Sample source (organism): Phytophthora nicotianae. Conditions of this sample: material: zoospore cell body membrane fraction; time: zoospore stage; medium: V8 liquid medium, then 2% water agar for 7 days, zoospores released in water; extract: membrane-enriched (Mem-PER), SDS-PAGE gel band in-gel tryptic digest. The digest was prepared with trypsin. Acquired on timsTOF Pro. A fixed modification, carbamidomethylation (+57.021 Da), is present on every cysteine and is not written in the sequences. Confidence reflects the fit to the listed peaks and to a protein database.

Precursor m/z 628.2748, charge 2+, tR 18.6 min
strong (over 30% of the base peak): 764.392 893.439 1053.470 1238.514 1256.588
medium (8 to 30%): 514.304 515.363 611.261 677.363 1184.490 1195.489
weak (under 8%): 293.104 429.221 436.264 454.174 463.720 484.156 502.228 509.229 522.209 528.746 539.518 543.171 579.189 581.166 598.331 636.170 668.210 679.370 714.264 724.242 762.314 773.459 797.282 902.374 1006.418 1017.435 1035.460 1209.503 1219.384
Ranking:
1) AMCESYPELR (prob. 99%)
Monoisotopic mass: 1254.5373 Da; Measured neutral mass: 1254.535 Da; Order not fixed by the main ion series: P7-R10
Annotation: 1053.470 is y8, 893.439 is y7, 764.392 is y6, 677.363 is y5, 514.304 is y4, 1184.490 is y9, 1035.460 is y8-H2O, 579.189 is b5, 724.242 is b6-H2O